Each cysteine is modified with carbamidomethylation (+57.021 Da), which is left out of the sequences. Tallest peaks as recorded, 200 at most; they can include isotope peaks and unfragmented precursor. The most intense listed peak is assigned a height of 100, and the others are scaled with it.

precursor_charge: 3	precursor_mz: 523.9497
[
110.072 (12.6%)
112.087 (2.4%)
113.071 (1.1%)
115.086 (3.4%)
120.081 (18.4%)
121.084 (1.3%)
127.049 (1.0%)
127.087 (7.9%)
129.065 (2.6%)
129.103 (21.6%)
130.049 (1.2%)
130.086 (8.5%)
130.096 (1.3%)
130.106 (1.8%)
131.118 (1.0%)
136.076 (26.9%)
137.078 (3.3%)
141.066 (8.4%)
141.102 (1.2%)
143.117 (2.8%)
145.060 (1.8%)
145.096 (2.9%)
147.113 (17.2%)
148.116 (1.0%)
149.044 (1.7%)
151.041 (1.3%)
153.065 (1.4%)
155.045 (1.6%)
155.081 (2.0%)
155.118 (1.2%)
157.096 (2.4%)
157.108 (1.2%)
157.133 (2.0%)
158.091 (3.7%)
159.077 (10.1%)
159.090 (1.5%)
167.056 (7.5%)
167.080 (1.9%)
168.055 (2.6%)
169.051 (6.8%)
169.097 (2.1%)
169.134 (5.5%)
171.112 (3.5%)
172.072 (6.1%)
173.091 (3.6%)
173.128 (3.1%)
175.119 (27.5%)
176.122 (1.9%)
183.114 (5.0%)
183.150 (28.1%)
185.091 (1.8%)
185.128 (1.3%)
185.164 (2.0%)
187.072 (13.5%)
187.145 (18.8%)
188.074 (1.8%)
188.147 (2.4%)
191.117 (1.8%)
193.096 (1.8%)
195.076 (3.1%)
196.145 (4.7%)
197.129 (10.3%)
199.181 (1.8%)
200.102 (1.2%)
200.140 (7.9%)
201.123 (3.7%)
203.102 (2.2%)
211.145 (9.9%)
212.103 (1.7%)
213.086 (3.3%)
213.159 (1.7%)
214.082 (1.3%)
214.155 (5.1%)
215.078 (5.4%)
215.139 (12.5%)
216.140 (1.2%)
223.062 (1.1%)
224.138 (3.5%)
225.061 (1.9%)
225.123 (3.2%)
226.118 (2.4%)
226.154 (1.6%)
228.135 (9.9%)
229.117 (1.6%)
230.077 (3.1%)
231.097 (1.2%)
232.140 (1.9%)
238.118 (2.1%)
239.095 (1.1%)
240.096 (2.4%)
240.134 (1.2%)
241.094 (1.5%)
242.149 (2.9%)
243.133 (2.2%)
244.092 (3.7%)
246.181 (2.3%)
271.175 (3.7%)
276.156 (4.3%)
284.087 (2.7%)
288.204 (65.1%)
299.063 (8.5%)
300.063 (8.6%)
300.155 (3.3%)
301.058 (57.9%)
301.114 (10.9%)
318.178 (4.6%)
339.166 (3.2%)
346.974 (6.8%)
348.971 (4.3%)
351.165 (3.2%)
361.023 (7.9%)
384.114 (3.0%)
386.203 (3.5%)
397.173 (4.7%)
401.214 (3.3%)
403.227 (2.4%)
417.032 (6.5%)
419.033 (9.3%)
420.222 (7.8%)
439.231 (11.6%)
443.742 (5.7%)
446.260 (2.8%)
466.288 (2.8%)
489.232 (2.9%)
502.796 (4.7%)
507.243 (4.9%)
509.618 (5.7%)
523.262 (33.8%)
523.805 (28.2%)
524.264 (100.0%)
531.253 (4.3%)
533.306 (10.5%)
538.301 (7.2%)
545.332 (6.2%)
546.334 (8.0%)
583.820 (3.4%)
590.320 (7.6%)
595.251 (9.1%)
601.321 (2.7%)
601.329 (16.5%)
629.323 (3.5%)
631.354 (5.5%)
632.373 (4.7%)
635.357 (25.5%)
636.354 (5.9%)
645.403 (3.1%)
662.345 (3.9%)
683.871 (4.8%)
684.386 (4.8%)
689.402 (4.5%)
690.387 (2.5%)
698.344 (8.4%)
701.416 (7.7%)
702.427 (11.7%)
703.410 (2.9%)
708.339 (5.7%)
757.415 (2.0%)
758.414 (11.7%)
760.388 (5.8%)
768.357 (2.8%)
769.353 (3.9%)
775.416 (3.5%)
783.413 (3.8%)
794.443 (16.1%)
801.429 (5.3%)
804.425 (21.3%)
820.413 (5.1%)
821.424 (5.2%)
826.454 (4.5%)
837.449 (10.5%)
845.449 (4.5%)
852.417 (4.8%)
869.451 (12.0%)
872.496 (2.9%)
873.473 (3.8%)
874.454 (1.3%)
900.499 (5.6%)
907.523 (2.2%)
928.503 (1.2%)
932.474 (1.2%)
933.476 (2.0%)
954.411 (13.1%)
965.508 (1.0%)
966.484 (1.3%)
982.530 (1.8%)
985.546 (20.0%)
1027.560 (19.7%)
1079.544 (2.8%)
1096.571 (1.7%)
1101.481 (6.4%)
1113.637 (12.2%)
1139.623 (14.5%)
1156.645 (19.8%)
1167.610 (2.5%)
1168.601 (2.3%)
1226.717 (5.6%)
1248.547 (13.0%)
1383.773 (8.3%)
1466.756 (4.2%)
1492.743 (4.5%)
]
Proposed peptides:
1. ADNIK[Carbamyl]VTRPEDLR	very likely
Precursor mass error: +0.1 ppm
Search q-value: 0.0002
Source protein: 2-C-methyl-D-erythritol 4-phosphate cytidylyltransferase (ispD, A0A7H8UGR0)
Taxon: Enterobacter cloacae
Order not shown by the fragments: A1-D2, T7-R8, P9-E10
Explained peaks:
ion	m/z
y1+ +R	175.12
y2+ +L	288.20
y3+ +D	403.23
y5+ +PE	629.32
y7++ +TR	443.74
y8+ +V	985.55
y9+ +K[Carbamyl]	1156.65
y11+ +NI	1383.77
b2+ +AD	187.07
b3+ +N	301.11
b10+	1167.61
y1-H2O+	157.11
y1-NH3+	158.09
y2-NH3+	271.18
y3-NH3+	386.20
y7-NH3+	869.45
y9-NH3+	1139.62
y11-NH3++	683.87
b3-NH3+	284.09
b4-NH3+	397.17
a2+	159.08
imm R-NH3	112.09
y1+ iso1	176.12
b2+ iso1	188.07

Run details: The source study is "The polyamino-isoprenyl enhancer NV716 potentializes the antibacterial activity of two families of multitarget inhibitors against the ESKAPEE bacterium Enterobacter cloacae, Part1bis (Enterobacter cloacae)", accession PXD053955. Sample species: Enterobacter cloacae. Sample details: strain: ATCC 23355; material: cell lysate; extract: streptavidin enrichment of click-labelled proteins. Protease: trypsin. Analysis was carried out on Q Exactive Plus. These are deconvoluted peaks, so an ion of higher charge, the precursor included, can appear at its 1+ m/z.